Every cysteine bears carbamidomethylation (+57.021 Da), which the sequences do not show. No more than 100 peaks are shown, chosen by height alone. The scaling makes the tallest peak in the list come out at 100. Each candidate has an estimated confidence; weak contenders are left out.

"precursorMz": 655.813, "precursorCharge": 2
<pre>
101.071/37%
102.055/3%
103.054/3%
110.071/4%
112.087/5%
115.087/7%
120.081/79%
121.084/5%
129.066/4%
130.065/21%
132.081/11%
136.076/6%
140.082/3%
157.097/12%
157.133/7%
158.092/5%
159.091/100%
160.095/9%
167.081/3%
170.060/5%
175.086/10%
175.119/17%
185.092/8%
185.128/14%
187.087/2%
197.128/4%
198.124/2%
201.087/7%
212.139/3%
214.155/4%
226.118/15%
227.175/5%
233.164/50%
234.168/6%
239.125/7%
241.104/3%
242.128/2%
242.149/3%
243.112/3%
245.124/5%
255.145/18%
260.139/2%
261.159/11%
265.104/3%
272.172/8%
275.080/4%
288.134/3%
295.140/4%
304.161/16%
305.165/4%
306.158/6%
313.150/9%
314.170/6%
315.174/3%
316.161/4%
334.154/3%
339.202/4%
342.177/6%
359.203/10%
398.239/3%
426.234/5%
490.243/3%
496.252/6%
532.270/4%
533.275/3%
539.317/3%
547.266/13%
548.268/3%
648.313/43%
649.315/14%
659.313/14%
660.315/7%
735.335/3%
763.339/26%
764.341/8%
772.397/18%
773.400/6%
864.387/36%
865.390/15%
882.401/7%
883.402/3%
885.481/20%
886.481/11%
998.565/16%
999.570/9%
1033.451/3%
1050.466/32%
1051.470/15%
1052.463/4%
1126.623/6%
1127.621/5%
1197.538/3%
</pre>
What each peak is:
y1: 175.119
y2: 272.172
y3: 359.203
y4: 490.243
y5: 547.266
y6: 648.313
y7: 763.339
y8: 864.387
y9: 1050.466
y10: 1197.538
b2: 261.159
y1-17: 158.092
y2-17: 255.145
y3-17: 342.177
a2: 233.164
int(SP-28): 157.097
int(SP-18): 167.081
int(SP): 185.092
int(WT-28): 260.139
int(WT): 288.134
int(FW-28): 306.158
int(FW): 334.154
immonium R-17: 112.087
immonium F: 120.081
immonium W: 159.091
immonium F+i: 121.084
immonium W+i: 160.095
a2+i: 234.168
y5+i: 548.268
y6+i: 649.315
y7+i: 764.341
y8+i: 865.390
y9+i: 1051.470
Best match: LFWTDTGMSPR
Reliability: high
Modifications: none | Formula: C59H87N15O17S | Bond coverage: 10 of 10 | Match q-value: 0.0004 | Precursor neutral mass: 1309.611 Da

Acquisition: Sample source (organism): Rattus norvegicus. The sample: method: nanoLC-MS/MS, data-dependent acquisition, label-free. Digestion enzyme: trypsin.